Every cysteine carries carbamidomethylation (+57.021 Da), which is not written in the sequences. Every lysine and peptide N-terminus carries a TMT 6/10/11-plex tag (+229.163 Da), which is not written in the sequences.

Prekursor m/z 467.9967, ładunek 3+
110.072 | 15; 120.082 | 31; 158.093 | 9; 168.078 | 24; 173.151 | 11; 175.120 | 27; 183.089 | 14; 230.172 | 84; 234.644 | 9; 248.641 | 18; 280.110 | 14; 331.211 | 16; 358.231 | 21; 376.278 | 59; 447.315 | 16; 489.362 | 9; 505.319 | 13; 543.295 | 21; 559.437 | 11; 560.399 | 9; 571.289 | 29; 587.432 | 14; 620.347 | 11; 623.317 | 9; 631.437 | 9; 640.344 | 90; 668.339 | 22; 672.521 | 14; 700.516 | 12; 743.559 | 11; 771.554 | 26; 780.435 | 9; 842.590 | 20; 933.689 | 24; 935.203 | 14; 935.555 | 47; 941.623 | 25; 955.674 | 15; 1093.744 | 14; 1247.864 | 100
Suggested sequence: KLAALAK
Assignment confidence: 0.99
Modifications: only the fixed ones
Molecular formula: C57[13C]12H123N12[15N]3O14
Mass error: -0.3 ppm
Protein match: Glycine--tRNA ligase beta subunit (glyS, Q0KEA0)
Position in protein: 99-105
Assignments: 230.172 is cleaved tag | 376.278 is y1 | 771.554 is b3 | 842.590 is b4 | 447.315 is y2 | 955.674 is b5 | 672.521 is a2 | 587.432 is b1 | 700.516 is b2 | 559.437 is a1 | 743.559 is a3 | 560.399 is y3 | 631.437 is y4

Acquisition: This sample is of Cupriavidus necator H16 origin. The sample: strain: H16; material: cells. Proteolysis was carried out with trypsin. MS instrument: Q Exactive. Note that fragments of known charge are reported as if singly charged.